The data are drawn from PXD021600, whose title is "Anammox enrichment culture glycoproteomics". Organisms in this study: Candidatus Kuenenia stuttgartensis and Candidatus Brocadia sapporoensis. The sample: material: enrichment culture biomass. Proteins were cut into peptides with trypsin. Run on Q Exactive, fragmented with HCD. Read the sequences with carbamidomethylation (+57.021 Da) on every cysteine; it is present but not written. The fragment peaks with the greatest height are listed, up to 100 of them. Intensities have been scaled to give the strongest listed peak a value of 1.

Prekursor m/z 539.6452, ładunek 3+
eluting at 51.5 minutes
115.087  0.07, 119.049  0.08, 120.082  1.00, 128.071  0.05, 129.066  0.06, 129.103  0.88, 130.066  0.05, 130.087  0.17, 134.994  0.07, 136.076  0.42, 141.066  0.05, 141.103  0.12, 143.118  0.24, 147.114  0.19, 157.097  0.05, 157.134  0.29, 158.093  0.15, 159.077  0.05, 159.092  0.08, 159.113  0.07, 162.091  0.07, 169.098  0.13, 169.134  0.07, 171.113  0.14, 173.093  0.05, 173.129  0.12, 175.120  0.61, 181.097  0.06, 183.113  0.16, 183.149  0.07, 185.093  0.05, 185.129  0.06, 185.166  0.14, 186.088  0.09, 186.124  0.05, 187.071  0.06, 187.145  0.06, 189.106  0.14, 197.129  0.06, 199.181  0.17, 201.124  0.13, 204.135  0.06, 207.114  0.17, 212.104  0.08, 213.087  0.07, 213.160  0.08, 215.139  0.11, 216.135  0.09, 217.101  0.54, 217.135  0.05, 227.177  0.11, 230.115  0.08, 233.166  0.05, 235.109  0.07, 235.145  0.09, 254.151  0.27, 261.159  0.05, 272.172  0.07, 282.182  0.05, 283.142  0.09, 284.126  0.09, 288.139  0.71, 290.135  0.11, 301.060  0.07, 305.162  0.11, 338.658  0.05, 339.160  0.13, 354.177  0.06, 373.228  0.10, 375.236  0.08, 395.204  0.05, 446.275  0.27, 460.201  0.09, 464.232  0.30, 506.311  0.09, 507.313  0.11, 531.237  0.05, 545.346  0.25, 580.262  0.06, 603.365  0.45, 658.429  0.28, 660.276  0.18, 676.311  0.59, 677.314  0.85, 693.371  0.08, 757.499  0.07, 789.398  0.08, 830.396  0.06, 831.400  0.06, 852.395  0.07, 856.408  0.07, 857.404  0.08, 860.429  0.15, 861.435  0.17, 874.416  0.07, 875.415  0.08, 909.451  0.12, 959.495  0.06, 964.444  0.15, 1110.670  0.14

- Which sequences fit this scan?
  FSGSKPNAAVLVATVR (99%)

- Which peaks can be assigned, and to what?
  120.082 imm. F; 158.093 y(1)-NH3; 175.120 y(1); 207.114 a(2); 217.101 b(2)-H2O; 235.109 b(2); 283.142 internal PNA; 354.177 internal PNAA; 375.236 y(3); 395.204 b(8)++; 446.275 y(4); 507.313 y(10)++; 545.346 y(5); 658.429 y(6); 757.499 y(7); 789.398 b(8); 860.429 b(9); 861.435 b(9) isotope; 959.495 b(10); 1110.670 y(11)

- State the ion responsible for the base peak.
  That peak, m/z 120.082, is imm. F: the immonium ion of phenylalanine.